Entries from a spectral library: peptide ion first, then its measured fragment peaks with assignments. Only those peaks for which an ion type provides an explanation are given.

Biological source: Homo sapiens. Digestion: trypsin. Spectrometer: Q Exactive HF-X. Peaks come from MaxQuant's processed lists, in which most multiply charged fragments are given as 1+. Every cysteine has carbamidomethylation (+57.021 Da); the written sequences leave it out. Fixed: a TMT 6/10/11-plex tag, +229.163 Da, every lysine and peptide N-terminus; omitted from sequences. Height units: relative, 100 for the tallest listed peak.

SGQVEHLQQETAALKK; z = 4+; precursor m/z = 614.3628
101.071	4	Imm-Q
102.055	7	Imm-E
110.071	98	Imm-H
223.156	6	int(HL-CO)
230.171	37	intact tag
239.114	3	int(EH-CO)
242.150	5	int(LQ)
249.099	3	int(EH-H2O)
251.151	8	int(HL)
257.125	3	int(QQ)
267.110	6	int(EH)
374.225	3	b2
376.277	17	y1
474.288	4	a3
502.283	32	b3
573.357	9	a4
601.352	27	b4
702.400	12	a5
728.951	3	y9-H2O++
730.396	88	b5
733.535	9	y2
839.459	26	a6
846.620	10	y3
849.444	4	b6-H2O
867.454	100	b6
917.657	17	y4
952.543	6	a7
980.538	16	b7
988.694	17	y5
1089.742	30	y6
1108.598	13	b8
1200.773	5	y7-H2O
1218.785	29	y7
1236.655	5	b9
1329.820	16	y8-NH3
1346.844	34	y8
1365.700	3	b10
1456.892	4	y9-H2O
1457.879	27	y9-NH3
1474.903	25	y9
1587.987	16	y10
1725.044	4	y11
How sure: 99%

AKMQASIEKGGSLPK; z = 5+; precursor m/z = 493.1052
230.171	44	intact tag
237.169	11	y2++
376.277	100	y1
473.331	31	y2
658.467	4	b2
789.508	5	b3
917.566	13	b4
960.608	3	a5
988.603	9	b5
1047.640	7	a6
1075.635	14	b6
1188.719	4	b7
1273.798	3	y8
1317.759	2	b8
How sure: 99%

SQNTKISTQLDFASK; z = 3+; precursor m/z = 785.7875
120.081	5	Imm-F
230.171	53	intact tag
289.209	2	a1
317.203	4	b1
376.277	15	y1
445.263	3	b2
463.309	15	y2
534.346	10	y3
559.305	4	b3
660.355	3	b4
681.416	22	y4
714.918	2	b9-H2O++
796.443	13	y5
909.529	6	y6
989.617	5	a5
1017.612	20	b5
1037.588	4	y7
1102.701	5	a6
1130.698	13	b6
1138.631	4	y8
1217.731	10	b7
1225.664	9	y9
1290.783	4	a8
1300.768	4	b8-H2O
1318.777	8	b8
1338.749	2	y10
1418.844	9	a9
1446.836	20	b9
1657.927	2	b11-NH3
1674.949	38	b11
1822.018	7	b12
1893.055	4	b13
2355.356	100	precursor
How sure: 99%